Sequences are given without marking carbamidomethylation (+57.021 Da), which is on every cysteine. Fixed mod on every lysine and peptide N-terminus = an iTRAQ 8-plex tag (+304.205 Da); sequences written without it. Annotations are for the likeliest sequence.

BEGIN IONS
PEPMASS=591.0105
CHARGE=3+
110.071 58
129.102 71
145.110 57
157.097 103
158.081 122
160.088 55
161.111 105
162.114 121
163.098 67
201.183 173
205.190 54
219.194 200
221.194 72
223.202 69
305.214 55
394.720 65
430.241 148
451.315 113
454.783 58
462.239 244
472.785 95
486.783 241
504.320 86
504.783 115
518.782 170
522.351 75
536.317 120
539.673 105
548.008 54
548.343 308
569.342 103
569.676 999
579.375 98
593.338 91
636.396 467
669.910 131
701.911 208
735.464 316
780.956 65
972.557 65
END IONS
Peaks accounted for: y1 +K 451.315; y2 +A 522.351; y3 +G 579.375; y4 +G 636.396; y5 +V 735.464; b5^2+ 462.239; b6^2+ +I 518.782; b6-64 972.557; precursor-64^3+ 569.676; cleaved tag 305.214
Sequence: RPM[Oxidation]M[Oxidation]AIVGGAK (prob. 0.80) or RP[Oxidation]MM[Oxidation]AIVGGAK (prob. 0.10) or RP[Oxidation]M[Oxidation]MAIVGGAK (prob. 0.10)

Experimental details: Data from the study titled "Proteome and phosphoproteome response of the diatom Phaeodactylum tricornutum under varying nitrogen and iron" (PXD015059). This one is from Phaeodactylum tricornutum. Conditions of this sample: material: cells; fraction: fraction 2. The instrument was LTQ Orbitrap Velos.